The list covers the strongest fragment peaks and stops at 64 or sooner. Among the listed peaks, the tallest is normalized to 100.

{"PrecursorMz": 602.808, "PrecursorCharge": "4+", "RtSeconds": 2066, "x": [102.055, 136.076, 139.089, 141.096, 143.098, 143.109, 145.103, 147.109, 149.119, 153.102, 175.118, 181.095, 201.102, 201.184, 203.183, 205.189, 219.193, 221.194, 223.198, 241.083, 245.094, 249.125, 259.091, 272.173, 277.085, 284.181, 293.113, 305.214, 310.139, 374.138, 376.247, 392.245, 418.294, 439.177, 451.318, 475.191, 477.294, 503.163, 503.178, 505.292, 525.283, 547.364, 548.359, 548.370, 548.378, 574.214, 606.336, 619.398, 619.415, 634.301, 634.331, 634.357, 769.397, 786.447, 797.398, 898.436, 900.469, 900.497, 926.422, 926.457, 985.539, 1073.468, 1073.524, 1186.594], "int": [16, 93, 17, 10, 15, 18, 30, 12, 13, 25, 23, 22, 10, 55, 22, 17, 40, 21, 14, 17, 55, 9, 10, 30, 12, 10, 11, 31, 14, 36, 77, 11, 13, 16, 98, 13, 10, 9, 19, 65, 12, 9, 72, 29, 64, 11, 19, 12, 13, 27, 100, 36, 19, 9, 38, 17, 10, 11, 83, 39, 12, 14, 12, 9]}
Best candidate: [iTRAQ8plex]-AEEYEFLTPM[Oxidation]EEAPK[iTRAQ8plex]
Probability: 99%
Alternative assignments: none
Modifications: an iTRAQ 8-plex tag on the N-terminus, oxidation on M10 and an iTRAQ 8-plex tag on K15; Molecular formula: C94[13C]14H166N22[15N]2O35S; Calculated monoisotopic mass: 2407.2079 Da; Share of listed intensity explained: 42%; Organism: Felis catus; Measured neutral mass: 2407.203 Da; Order not fixed by the main ion series: T8-E12
Labelled peaks:
634.33  b3
451.32  y1
136.08  imm(Y)
376.25  b1
505.29  b2
926.46  b5
797.40  b4
374.14  int. PM[Oxidation]E
305.21  intact tag
548.37  y2
606.34  a3
503.18  int. PM[Oxidation]EE
102.06  imm(E)
619.42  y3
1073.52  b6
574.21  int. PM[Oxidation]EEA
477.29  a2
1186.59  b7

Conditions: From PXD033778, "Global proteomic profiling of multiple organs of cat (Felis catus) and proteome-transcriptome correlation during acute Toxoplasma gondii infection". Sample from Felis catus. Conditions of this sample: time: 7 days post-infection. The peptides result from digestion with trypsin. Acquired on TripleTOF 5600.